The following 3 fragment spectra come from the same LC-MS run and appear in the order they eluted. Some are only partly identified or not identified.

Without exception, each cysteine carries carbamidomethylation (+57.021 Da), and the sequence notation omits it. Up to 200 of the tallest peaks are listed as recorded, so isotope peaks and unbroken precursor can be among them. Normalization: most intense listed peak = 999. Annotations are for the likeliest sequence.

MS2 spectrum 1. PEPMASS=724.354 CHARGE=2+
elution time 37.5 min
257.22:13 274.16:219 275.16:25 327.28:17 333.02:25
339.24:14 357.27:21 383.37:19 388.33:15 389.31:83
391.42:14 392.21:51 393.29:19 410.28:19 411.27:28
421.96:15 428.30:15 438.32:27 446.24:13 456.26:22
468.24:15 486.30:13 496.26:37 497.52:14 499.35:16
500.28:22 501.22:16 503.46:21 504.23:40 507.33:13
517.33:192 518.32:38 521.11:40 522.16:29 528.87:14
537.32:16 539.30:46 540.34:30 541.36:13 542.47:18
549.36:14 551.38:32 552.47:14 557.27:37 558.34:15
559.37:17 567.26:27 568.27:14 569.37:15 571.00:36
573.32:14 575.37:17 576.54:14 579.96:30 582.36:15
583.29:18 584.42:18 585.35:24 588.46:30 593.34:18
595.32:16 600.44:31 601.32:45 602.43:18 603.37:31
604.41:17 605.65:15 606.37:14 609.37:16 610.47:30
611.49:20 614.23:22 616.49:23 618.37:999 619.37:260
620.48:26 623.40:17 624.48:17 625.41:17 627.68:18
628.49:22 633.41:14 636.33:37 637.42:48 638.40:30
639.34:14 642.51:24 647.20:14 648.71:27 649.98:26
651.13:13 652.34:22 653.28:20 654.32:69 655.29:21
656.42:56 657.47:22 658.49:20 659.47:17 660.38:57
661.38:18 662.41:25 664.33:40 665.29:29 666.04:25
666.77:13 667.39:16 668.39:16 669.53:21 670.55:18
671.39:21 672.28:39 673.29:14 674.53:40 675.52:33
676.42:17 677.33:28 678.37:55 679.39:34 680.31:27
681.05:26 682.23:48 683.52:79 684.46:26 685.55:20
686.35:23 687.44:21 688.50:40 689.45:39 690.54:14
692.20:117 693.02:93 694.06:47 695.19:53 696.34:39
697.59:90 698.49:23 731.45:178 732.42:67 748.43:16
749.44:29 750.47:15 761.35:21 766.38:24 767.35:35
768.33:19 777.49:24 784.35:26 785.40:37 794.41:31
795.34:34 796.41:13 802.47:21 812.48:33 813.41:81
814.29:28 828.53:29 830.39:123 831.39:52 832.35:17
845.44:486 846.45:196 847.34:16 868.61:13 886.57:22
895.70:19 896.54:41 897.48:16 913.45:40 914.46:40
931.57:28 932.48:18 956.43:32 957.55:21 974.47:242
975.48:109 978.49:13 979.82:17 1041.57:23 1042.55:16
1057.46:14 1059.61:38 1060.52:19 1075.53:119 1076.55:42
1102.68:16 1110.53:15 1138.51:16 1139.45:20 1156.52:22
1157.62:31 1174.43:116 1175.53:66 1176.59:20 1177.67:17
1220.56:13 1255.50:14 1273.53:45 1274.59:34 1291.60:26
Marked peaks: 274.16 (y2), 389.31 (y3), 517.33 (y4), 618.37 (y5), 731.45 (y6), 845.44 (y7), 974.47 (y8), 1075.53 (y9), 1291.60 (y11), 830.39 (b8), 1174.43 (b11), 500.28 (y4-NH3), 601.32 (y5-NH3), 956.43 (y8-H2O), 456.26 (b5-H2O), 813.41 (b8-NH3), 913.45 (b9-H2O), 1041.57 (b10-H2O), 1156.52 (b11-H2O), 518.32 (y4 13C), 602.43 (y5-NH3 13C), 619.37 (y5 13C), 732.42 (y6 13C), 814.29 (b8-NH3 13C), 831.39 (b8 13C), 846.45 (y7 13C), 975.48 (y8 13C), 1042.55 (b10-H2O 13C), 1076.55 (y9 13C), 1175.53 (b11 13C)
Call: VGS(fo)TTENITQDVR
Confidence: tentative
Other contenders: VGST(fo)TENITQDVR - speculative; (fo)-VGSTTENITQDVR - speculative
The site of the modification is ambiguous.

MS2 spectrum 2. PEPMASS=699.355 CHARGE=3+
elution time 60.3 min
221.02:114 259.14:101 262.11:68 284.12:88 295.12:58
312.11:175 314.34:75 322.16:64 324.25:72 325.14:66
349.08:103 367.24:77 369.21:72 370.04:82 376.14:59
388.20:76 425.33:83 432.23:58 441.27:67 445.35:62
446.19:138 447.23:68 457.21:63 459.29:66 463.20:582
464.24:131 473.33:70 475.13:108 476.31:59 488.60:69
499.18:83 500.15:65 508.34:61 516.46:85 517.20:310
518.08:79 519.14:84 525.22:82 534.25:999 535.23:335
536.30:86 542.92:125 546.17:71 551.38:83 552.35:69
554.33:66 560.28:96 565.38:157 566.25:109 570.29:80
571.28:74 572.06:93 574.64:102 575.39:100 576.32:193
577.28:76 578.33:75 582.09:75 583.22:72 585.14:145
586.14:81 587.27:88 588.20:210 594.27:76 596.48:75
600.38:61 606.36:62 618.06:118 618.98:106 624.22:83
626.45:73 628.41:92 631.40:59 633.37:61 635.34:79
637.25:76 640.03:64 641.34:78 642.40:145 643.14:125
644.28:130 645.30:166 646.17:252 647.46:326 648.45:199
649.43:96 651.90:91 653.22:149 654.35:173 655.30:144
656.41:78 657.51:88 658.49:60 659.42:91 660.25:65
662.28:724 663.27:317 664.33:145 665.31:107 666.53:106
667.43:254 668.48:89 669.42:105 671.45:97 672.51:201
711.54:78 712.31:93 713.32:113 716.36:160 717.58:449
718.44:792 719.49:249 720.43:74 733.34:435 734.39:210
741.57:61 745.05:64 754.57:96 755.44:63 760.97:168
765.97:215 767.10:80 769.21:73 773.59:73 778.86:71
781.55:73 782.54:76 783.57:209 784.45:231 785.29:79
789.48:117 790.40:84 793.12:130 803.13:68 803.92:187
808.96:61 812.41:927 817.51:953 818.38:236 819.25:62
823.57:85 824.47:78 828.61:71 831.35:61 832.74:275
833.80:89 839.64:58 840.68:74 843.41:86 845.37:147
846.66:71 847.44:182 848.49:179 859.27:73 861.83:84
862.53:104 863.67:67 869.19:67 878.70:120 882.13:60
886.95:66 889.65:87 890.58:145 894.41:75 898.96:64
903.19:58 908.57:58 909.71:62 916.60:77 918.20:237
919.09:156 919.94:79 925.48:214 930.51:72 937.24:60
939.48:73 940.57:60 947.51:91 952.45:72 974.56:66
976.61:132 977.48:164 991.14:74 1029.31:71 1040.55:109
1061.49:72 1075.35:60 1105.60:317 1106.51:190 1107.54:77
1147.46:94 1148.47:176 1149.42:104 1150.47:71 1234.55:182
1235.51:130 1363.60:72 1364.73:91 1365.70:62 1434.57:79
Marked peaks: 262.11 (y2), 349.08 (y3), 463.20 (y4), 534.25 (y5), 662.28 (y6), 733.34 (y7), 886.95 (y16^2), 324.25 (b3), 647.46 (b6), 718.44 (b7), 847.44 (b8), 976.61 (b9), 1105.60 (b10), 1234.55 (b11), 618.06 (b11^2), 1363.60 (b12), 717.58 (b13^2), 817.51 (b15^2), 918.20 (b17^2), 446.19 (y4-NH3), 517.20 (y5-NH3), 644.28 (y6-H2O), 645.30 (y6-NH3), 845.37 (y8-NH3), 464.24 (y4 13C), 518.08 (y5-NH3 13C), 535.23 (y5 13C), 663.27 (y6 13C), 719.49 (b7 13C), 734.39 (y7 13C), 1106.51 (b10 13C), 1235.51 (b11 13C)
Call: LPLPILAEEEEEAQANSSR
Confidence: firm
Other contenders: none

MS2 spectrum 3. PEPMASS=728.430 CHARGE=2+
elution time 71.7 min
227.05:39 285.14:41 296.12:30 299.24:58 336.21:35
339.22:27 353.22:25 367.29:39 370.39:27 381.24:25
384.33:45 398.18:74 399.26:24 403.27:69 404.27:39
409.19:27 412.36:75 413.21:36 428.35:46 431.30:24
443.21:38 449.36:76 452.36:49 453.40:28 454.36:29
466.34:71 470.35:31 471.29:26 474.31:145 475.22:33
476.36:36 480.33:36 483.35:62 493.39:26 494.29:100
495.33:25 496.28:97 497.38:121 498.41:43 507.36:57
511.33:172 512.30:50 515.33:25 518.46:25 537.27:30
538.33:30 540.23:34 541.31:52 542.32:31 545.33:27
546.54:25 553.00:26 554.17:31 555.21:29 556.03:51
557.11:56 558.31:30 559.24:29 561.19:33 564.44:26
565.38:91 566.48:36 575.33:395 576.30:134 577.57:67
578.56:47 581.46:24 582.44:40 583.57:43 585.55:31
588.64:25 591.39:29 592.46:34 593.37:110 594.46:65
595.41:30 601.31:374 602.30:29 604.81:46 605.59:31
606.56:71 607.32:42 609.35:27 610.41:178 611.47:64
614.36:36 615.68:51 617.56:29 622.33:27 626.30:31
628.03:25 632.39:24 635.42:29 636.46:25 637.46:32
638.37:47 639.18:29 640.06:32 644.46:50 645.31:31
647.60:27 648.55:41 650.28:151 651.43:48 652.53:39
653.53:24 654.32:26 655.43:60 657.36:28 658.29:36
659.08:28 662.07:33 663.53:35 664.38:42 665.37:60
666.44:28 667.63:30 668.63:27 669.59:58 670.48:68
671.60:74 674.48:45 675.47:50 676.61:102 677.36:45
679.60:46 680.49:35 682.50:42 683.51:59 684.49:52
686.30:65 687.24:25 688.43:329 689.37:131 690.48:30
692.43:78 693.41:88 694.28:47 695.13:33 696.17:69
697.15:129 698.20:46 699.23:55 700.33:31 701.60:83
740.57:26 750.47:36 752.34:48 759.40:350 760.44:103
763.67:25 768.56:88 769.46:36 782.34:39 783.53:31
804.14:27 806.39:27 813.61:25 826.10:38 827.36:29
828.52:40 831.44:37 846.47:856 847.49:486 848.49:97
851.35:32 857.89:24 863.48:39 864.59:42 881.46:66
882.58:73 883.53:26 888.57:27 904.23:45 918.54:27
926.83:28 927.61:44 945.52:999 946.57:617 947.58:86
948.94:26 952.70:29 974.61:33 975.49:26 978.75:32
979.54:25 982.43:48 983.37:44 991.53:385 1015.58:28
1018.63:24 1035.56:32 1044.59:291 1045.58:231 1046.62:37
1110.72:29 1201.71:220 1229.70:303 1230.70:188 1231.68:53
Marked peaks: 403.27 (y3), 474.31 (y4), 575.33 (y5), 688.43 (y6), 759.40 (y7), 846.47 (y8), 945.52 (y9), 1044.59 (y10), 1229.70 (y12), 511.33 (b5), 610.41 (b6), 768.56 (b8), 494.29 (b5-NH3), 593.37 (b6-NH3), 750.47 (b8-H2O), 483.35 (a5), 582.44 (a6), 475.22 (y4 13C), 495.33 (b5-NH3 13C), 512.30 (b5 13C), 576.30 (y5 13C), 611.47 (b6 13C), 689.37 (y6 13C), 760.44 (y7 13C), 769.46 (b8 13C), 847.49 (y8 13C), 946.57 (y9 13C), 1045.58 (y10 13C), 1230.70 (y12 13C)
Call: LIGQVVSALTAS(fo)LR
Confidence: good
Other contenders: none

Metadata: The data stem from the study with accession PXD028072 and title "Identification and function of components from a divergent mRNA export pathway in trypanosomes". Sampled organism(s): Trypanosoma cruzi Dm28c. Recorded for this sample: strain: Dm28c; treatment: pull-down bait TcSub2. For digestion, trypsin was used. Acquisition instrument: LTQ Orbitrap XL ETD. MS2 resolution: low (0.5 m/z tolerance).